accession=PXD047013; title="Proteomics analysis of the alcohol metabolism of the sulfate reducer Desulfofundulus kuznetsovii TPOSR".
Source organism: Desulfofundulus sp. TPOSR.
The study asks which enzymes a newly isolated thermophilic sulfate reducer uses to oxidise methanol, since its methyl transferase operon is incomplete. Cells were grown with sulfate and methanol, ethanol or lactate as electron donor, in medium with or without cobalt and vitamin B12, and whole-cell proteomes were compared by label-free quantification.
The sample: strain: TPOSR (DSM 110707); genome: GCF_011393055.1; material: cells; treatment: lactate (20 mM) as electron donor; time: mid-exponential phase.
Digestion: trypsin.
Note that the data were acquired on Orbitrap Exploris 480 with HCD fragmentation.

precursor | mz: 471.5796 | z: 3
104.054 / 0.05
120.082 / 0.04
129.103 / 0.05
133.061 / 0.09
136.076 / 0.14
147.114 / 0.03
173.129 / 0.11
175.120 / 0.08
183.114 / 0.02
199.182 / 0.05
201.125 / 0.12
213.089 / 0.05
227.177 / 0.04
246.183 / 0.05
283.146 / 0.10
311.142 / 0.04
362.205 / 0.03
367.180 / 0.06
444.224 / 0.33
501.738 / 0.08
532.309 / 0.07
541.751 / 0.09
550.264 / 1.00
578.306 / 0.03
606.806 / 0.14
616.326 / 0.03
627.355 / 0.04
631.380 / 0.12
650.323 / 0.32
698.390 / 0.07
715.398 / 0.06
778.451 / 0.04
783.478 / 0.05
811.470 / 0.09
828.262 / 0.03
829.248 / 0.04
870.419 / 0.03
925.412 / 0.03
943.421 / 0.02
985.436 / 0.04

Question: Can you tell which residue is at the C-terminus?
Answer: R = arginine.

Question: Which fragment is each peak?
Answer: 175.120 = y1 +R | 444.224 = y6 2+ | 501.738 = y7 2+ +D | 550.264 = y8 2+ +P | 367.180 = y8 3+ | 606.806 = y9 2+ +I | 650.323 = y10 2+ +S | 201.125 = b2 +LS | 578.306 = y4-NH3 | 870.419 = y6-NH3 | 985.436 = y7-NH3 | 541.751 = y8-NH3 2+ | 183.114 = b2-H2O | 173.129 = a2 | 213.089 = int PD | 136.076 = Y immonium

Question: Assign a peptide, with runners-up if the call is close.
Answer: LSIPDYEYTRR (secure, 99%)